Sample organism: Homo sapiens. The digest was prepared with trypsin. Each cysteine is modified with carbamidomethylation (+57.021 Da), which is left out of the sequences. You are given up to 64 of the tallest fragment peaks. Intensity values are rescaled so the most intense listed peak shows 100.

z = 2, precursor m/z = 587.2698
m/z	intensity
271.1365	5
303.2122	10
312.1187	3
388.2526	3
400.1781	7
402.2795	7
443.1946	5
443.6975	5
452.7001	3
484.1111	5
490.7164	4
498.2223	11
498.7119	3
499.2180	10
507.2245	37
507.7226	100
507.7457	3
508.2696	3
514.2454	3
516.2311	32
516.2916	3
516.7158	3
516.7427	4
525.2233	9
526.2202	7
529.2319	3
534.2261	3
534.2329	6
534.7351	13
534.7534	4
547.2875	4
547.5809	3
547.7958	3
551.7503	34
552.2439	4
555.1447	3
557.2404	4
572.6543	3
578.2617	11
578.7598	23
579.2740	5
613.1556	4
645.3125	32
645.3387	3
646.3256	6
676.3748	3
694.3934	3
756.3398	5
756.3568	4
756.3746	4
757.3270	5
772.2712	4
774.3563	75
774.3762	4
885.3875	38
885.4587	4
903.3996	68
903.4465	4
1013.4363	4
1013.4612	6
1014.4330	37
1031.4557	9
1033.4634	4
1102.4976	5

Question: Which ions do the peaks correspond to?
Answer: 271.1365 b3 | 303.2122 y2 | 400.1781 b4 | 402.2795 y3 | 443.1946 y6-H2O^2 | 443.6975 y6-NH3^2 | 507.2245 y7-H2O^2 | 507.7226 y7-NH3^2 | 516.2311 y7^2 | 529.2319 b5 | 551.7503 y8^2 | 578.2617 p-H2O^2 | 578.7598 p-NH3^2 | 645.3125 y4 | 756.3398 y5-H2O | 757.3270 y5-NH3 | 774.3563 y5 | 885.3875 y6-H2O | 903.3996 y6 | 1013.4363 y7-H2O | 1014.4330 y7-NH3 | 1031.4557 y7 | 1102.4976 y8

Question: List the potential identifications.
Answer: AAQEEY[Phospho]VKR, secure

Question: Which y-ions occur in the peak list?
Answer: y2, y3, y4, y5, y6, y7 and y8.